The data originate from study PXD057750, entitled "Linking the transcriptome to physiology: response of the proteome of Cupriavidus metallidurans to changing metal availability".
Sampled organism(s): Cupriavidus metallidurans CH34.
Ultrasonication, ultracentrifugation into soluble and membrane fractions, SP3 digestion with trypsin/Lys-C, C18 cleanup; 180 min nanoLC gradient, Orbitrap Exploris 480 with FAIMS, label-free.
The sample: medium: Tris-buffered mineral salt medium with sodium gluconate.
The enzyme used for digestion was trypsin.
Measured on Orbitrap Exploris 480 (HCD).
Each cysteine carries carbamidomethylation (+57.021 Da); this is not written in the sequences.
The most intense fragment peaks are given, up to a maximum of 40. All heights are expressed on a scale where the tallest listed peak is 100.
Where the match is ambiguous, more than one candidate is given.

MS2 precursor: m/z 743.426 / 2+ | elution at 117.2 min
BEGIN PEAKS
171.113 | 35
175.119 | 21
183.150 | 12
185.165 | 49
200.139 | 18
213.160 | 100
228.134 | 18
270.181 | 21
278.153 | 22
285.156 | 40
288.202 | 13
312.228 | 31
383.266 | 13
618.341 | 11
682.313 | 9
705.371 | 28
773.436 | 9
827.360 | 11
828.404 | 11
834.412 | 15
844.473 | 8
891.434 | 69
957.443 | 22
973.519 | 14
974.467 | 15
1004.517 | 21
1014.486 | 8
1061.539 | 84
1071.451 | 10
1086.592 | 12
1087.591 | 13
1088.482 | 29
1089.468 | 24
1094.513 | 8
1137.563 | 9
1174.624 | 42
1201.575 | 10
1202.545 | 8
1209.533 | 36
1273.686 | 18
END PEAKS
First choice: VLVLGLGESGLAMAR
Match probability: 0.99
Backbone bonds with an ion: 9 of 14
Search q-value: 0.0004
From protein: UDP-N-acetylmuramoylalanine--D-glutamate ligase (murD, Q1LIM4)
Location: 10-24
Protein's organism: Cupriavidus metallidurans
Cleavage: one end was not made by the enzyme
Peak labels: {"171.113": "internal-LG", "175.119": "y1", "185.165": "a2", "213.160": "b2", "228.134": "internal-GLG", "270.181": "internal-VLG", "312.228": "b3", "383.266": "internal-LVLG", "618.341": "y6", "705.371": "y7", "834.412": "y8", "891.434": "y9", "1004.517": "y10", "1061.539": "y11", "1174.624": "y12", "1273.686": "y13"}